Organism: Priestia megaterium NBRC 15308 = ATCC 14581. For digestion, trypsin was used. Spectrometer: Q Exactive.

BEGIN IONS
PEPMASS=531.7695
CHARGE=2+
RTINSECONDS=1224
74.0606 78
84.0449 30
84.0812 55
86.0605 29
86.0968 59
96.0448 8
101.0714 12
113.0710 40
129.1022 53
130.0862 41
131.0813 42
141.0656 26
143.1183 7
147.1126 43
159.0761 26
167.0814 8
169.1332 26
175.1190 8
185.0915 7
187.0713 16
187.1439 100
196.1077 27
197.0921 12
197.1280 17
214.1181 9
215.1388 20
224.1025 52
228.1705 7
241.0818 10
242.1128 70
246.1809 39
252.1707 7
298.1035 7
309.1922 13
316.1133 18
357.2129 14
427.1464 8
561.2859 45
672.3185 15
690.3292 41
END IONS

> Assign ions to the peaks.
147.1126 -> y1 +K, 246.1809 -> y2 +V, 561.2859 -> y5 +GEE, 690.3292 -> y6 +E, 159.0761 -> b2 +GT, 129.1022 -> y1-H2O, 130.0862 -> y1-NH3, 228.1705 -> y2-H2O, 357.2129 -> y3-H2O, 672.3185 -> y6-H2O, 141.0656 -> b2-H2O, 242.1128 -> b3-H2O, 131.0813 -> a2, 187.0713 -> EG internal, 187.1439 -> TL-CO internal, 197.1280 -> TL-H2O internal, 215.1388 -> TL internal, 298.1035 -> EGE-H2O internal, 316.1133 -> EGE internal, 74.0606 -> immonium T, 84.0449 -> immonium E-H2O, 84.0812 -> immonium K-NH3, 86.0968 -> immonium L/I

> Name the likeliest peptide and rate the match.
GTTLEGEEVK (secure)

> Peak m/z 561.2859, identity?
At m/z 561.2859 the ion is y5, which denotes the last 5 residues (GEEVK), charge 1+.